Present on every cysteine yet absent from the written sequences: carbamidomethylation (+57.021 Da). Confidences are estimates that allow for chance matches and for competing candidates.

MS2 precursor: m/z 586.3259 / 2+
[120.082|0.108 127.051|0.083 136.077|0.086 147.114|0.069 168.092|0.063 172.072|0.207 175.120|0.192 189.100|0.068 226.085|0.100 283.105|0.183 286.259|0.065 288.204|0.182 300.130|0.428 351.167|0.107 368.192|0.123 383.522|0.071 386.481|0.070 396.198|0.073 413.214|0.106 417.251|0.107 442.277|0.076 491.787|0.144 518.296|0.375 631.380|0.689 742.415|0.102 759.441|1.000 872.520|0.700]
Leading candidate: GNQLQITEIR
Confidence: very strong
Modifications: none; Error: +1.3 ppm; Intensity explained: 79%; Backbone bonds with an ion: 8 of 9; From protein: SspA (sspA, C5H8J4); Protein positions: 141-150; Taxon: Aspergillus oryzae
Ion assignments: 172.072 b2 | 175.120 y1 | 283.105 b3-NH3 | 288.204 y2 | 300.130 b3 | 413.214 b4 | 417.251 y3 | 491.787 y8-H2O 2+ | 518.296 y4 | 631.380 y5 | 742.415 y6-NH3 | 759.441 y6 | 872.520 y7

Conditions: Organisms in this study: Lathyrus oleraceus and Aspergillus oryzae RIB40. Proteins were subjected to digestion with trypsin. Acquired on Orbitrap Exploris 480.